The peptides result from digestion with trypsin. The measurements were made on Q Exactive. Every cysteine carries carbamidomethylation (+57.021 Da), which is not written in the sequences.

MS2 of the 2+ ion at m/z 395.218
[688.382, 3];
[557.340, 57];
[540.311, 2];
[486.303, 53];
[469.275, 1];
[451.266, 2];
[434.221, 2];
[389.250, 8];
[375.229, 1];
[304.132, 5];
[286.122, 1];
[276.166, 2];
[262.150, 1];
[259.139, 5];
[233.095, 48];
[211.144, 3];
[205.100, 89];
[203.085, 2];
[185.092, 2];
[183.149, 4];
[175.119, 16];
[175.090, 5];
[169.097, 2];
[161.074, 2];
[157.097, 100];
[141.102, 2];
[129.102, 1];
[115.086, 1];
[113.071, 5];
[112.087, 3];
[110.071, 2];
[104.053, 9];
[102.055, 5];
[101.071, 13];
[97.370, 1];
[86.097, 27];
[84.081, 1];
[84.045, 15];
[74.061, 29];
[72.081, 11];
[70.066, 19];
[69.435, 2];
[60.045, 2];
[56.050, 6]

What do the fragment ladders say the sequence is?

For the precursor at m/z 395.218 in charge state 2+, the neutral mass is 788.421 Da.

The y series goes from the C-terminus, and its starting value is water plus a proton (19.018):
y1 175.119: +156.101 = R
y2 276.166: +101.047 = T
y3 389.250: +113.084 = L/I
y4 486.303: +97.053 = P
y5 557.340: +71.037 = A
y6 688.382: +131.042 = M
Going from the last y ion to the whole peptide (MH+): 101.05 = T

b ladder from the N-terminus, baseline proton = 1.007:
b2 233.095: +232.088 = perhaps M + T (order unknown)
b3 304.132: +71.037 = A

matched_peptide = TMAPLTR; calculated_mass = 788.421 Da. These steps cannot tell L from I.

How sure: confident
Fragment ions: {"205.10": "a2", "557.34": "y5", "486.30": "y4", "233.10": "b2", "74.06": "a1", "86.10": "immonium L/I", "70.07": "immonium P", "175.12": "y1", "104.05": "immonium M", "389.25": "y3", "175.09": "int(MA-CO)", "259.14": "y2-NH3", "304.13": "b3", "183.15": "int(PL-CO)", "112.09": "immonium R-NH3", "688.38": "y6", "211.14": "int(PL)", "276.17": "y2", "141.10": "int(AP-CO)", "203.09": "int(MA)", "169.10": "int(AP)", "540.31": "y5-NH3", "469.28": "y4-NH3", "286.12": "b3-H2O"}